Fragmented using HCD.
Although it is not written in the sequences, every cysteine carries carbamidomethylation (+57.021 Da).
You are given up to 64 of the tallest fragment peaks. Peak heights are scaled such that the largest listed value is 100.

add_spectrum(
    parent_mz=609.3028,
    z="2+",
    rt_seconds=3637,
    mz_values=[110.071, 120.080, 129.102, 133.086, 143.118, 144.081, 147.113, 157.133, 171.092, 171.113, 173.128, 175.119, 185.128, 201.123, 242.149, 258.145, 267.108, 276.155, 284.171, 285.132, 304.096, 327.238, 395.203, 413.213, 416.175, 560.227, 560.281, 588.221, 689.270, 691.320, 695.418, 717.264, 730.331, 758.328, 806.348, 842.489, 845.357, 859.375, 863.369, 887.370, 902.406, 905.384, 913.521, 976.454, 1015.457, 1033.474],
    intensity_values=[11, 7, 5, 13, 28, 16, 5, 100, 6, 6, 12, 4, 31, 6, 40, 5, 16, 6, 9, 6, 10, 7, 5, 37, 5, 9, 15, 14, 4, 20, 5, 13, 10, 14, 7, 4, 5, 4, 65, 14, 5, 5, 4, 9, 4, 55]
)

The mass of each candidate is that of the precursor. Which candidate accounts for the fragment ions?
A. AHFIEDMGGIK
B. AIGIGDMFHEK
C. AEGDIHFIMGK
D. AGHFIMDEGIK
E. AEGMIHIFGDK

B, AIGIGDMFHEK.

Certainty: 99%
Fragment annotation: 110.071 H immonium; 120.080 F immonium; 129.102 y1-H2O; 143.118 internal-IG-CO; 147.113 y1; 157.133 a2; 171.113 internal-IG; 185.128 b2; 242.149 b3; 258.145 y2-H2O; 267.108 internal-HE; 276.155 y2; 285.132 internal-FH; 304.096 internal-GDM; 395.203 y3-H2O; 413.213 y3; 416.175 internal-MFH; 560.281 y4; 691.320 y5; 806.348 y6; 845.357 y7-H2O; 863.369 y7; 976.454 y8; 1015.457 y9-H2O; 1033.474 y9